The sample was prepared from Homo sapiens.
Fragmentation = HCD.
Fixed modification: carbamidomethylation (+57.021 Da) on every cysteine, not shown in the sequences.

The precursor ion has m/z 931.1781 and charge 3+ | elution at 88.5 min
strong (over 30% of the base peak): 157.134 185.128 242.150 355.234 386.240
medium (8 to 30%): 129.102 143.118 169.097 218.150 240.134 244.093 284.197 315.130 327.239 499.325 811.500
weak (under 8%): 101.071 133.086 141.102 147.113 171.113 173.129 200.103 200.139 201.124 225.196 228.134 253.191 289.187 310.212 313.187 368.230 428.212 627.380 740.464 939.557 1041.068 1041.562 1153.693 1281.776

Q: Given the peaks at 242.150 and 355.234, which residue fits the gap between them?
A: The match is leucine or isoleucine (L/I): gap 113.084, residue mass 113.084.

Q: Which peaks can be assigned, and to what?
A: 101.071 = Q immonium | 129.102 = y1-H2O | 141.102 = PA-CO internal | 143.118 = IG-CO internal | 147.113 = y1 | 157.134 = a2 | 169.097 = PA internal | 171.113 = IG internal | 185.128 = b2 | 200.103 = AQ internal | 200.139 = y2-H2O | 201.124 = y2-NH3 | 218.150 = y2 | 228.134 = IN internal | 240.134 = PAA internal | 242.150 = b3 | 244.093 = NE internal | 284.197 = IGL internal | 289.187 = y3 | 313.187 = LQA internal | 315.130 = NEA internal | 327.239 = a4 | 355.234 = b4 | 368.230 = y4-H2O | 386.240 = y4 | 428.212 = INEA internal | 499.325 = y5 | 627.380 = y6 | 740.464 = y7 | 811.500 = y8 | 939.557 = y9 | 1041.068 = y20(2+) | 1041.562 = y20(2+) iso1 | 1153.693 = y11 | 1281.776 = y12

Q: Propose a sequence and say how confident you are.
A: AIGLINEALDEGDAQKTLQALQIPAAK, 99%

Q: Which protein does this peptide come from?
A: Ras GTPase-activating-like protein IQGAP1 (IQGAP1, P46940), residues 541 to 567.

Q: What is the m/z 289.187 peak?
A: It is y3 at m/z 289.187: the last 3 residues (AAK), charge 1+.